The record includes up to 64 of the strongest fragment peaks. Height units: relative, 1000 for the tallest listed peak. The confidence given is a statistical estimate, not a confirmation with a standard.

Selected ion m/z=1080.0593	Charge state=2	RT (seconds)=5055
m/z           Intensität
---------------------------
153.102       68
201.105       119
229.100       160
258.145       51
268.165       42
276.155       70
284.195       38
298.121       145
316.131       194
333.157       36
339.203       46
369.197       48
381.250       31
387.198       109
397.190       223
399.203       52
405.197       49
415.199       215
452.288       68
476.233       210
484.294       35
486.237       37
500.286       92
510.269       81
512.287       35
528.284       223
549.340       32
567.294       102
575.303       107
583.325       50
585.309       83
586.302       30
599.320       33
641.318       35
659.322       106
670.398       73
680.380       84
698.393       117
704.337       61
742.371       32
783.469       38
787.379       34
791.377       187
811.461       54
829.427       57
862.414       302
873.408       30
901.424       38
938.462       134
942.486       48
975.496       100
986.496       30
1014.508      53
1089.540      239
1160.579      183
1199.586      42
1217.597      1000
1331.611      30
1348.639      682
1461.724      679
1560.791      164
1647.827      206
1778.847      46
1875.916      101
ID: LGIPMSVLMGANIASEVAEEK
Posterior probability: 99%
Other possibilities: none
PTMs: none | Chemical formula: C93H159N23O31S2 | Monoisotopic mass: 2158.1014 Da | Matched intensity: 81% | Bond coverage: 16 of 20 | Protein match: Glycerol-3-phosphate dehydrogenase [NAD(+)], cytoplasmic (Gpd1, P13707) | Residues: 140-160 | Organism: Mus musculus | Order not fixed by the main ion series: L1-I3, S15-E16, E20-K21
Labelled peaks: {"153.102": "b2-H2O", "201.105": "internal PM-CO", "229.100": "internal PM", "258.145": "y2-H2O", "268.165": "internal GIP", "276.155": "y2", "284.195": "b3", "298.121": "internal PMS-H2O", "316.131": "internal PMS", "381.250": "b4", "399.203": "internal GIPM", "405.197": "y3", "415.199": "internal PMSV", "476.233": "y4", "484.294": "a5", "512.287": "b5", "528.284": "internal PMSVL", "575.303": "y5", "599.320": "b6", "659.322": "internal PMSVLM", "670.398": "a7", "680.380": "b7-H2O", "698.393": "b7", "791.377": "y7", "862.414": "y8", "938.462": "y18²⁺", "975.496": "y9", "986.496": "y19-NH3²⁺", "1014.508": "y20-H2O²⁺", "1089.540": "y10", "1160.579": "y11", "1199.586": "y12-H2O", "1217.597": "y12", "1331.611": "y13-NH3", "1348.639": "y13", "1461.724": "y14", "1560.791": "y15", "1647.827": "y16", "1778.847": "y17", "1875.916": "y18"}

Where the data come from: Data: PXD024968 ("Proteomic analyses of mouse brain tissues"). Sample organism: Mus musculus. Digestion of the proteins employed trypsin. Data were collected with HCD fragmentation on Q Exactive HF.